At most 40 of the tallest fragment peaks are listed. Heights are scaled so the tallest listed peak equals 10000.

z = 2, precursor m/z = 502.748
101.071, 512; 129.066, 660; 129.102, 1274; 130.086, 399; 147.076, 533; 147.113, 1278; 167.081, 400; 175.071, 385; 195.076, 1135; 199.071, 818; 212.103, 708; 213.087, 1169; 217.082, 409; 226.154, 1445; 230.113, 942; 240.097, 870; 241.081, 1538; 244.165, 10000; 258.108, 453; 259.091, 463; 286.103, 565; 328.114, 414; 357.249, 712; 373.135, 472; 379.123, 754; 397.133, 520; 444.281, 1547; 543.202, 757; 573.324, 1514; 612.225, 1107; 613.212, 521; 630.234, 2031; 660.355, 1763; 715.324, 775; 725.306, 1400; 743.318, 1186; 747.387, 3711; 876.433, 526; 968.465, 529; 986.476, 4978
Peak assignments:
101.071 → a1
129.102 → y1-H2O
130.086 → y1-NH3
147.076 → internal SS-CO
147.113 → y1
175.071 → internal SS
199.071 → internal ES-H2O
217.082 → internal ES
226.154 → y2-H2O
230.113 → a2
240.097 → b2-H2O
241.081 → b2-NH3
244.165 → y2
258.108 → b2
328.114 → b3-NH3
357.249 → y3
444.281 → y4
543.202 → b5-H2O
573.324 → y5
630.234 → b6-H2O
660.355 → y6
743.318 → b7-H2O
747.387 → y7
876.433 → y8
Sequence: QESSESLPK - 0.99
Modified residues: none
Chemical formula: C41H69N11O18
Calculated mass: 1003.4822 Da
Explained intensity: 68%
Precursor neutral mass: 1003.481 Da
Order taken from the database: none

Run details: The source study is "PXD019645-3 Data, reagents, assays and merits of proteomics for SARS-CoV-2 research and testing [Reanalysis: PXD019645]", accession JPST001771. Sample conditions: material: cells. The peptides result from digestion with trypsin. Instrument = Orbitrap Fusion Lumos.